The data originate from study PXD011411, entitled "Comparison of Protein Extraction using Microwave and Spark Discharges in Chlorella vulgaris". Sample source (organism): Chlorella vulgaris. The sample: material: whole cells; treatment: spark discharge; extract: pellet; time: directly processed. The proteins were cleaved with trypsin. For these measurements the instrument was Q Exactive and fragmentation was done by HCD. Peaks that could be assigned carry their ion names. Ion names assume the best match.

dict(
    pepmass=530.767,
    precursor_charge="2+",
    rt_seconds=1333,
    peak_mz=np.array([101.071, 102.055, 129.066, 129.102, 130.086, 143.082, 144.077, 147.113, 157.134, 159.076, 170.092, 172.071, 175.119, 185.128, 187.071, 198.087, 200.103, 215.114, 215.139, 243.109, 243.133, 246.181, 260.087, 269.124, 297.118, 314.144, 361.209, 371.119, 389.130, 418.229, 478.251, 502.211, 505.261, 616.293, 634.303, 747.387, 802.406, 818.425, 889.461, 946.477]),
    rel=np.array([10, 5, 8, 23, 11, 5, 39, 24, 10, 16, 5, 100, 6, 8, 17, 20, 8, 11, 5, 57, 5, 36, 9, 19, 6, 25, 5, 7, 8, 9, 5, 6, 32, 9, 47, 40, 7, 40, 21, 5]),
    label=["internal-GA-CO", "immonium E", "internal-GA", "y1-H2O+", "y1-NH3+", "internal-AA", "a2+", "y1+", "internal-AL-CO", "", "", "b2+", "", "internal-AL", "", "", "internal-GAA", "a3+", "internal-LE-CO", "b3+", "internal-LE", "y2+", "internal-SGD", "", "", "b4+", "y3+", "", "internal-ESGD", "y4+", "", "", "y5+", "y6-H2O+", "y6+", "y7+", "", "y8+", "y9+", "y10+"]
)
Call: [Carbamidomethyl]-GGAALESGDVK, high
Formula: C43H73N13O18
Theoretical neutral mass: 1059.5197 Da
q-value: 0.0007
Neutral mass: 1059.519 Da